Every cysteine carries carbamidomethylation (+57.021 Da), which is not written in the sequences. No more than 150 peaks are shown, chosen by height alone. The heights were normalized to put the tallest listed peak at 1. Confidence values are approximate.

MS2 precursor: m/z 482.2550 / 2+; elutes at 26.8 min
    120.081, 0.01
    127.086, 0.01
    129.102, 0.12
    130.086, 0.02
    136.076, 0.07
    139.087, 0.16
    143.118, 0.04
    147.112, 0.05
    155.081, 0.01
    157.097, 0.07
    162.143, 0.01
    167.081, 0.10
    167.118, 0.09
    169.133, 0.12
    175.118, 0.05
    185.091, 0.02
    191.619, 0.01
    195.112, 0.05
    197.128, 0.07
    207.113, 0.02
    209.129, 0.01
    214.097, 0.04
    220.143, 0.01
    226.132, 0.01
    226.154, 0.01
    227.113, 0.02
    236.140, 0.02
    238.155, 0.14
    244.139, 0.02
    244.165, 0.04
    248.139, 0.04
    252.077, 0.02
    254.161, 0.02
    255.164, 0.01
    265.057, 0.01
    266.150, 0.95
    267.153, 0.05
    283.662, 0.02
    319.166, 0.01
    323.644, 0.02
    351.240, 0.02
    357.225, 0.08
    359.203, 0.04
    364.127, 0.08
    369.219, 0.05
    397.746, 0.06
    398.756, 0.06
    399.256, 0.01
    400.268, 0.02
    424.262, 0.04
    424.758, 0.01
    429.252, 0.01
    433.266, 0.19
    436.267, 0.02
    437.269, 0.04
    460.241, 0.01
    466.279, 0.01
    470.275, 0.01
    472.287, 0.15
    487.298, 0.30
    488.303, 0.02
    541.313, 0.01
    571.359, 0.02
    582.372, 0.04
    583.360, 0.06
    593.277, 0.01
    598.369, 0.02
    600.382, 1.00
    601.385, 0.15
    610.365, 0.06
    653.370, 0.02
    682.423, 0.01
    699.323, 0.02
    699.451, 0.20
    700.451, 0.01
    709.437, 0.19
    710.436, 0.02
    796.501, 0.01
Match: S[+79.9663]PVISRPK (very strong, 99%)
Mods: phosphorylation on S1 | Elemental formula: C39H71N12O14P | Calculated mass: 962.4950 Da | Share of listed intensity explained: 68% | Protein match: Protein enabled homolog (Enah, Q03173) | Taxon: Mus musculus | Residues whose order the peaks leave open: none
What each peak is:
* 129.102 = y1-H2O
* 130.086 = y1-NH3
* 147.112 = y1
* 167.081 = b2-H3PO4
* 169.133 = PV-CO internal
* 197.128 = PV internal
* 226.154 = y2-H2O
* 244.139 = SR internal
* 244.165 = y2
* 254.161 = RP internal
* 265.057 = b2
* 266.150 = b3-H3PO4
* 267.153 = b3-H3PO4 isotope
* 357.225 = ISR internal
* 364.127 = b3
* 398.756 = y7²⁺
* 399.256 = y7²⁺ isotope
* 400.268 = y3
* 433.266 = precursor-H3PO4²⁺
* 470.275 = y4-NH3
* 487.298 = y4
* 488.303 = y4 isotope
* 582.372 = y5-H2O
* 583.360 = y5-NH3
* 600.382 = y5
* 601.385 = y5 isotope
* 682.423 = y6-NH3
* 699.451 = y6
* 700.451 = y6 isotope
* 796.501 = y7

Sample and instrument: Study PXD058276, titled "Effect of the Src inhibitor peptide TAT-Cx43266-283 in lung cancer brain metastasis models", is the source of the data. Species of origin: Mus musculus. Protease used: trypsin. Acquired on Q Exactive.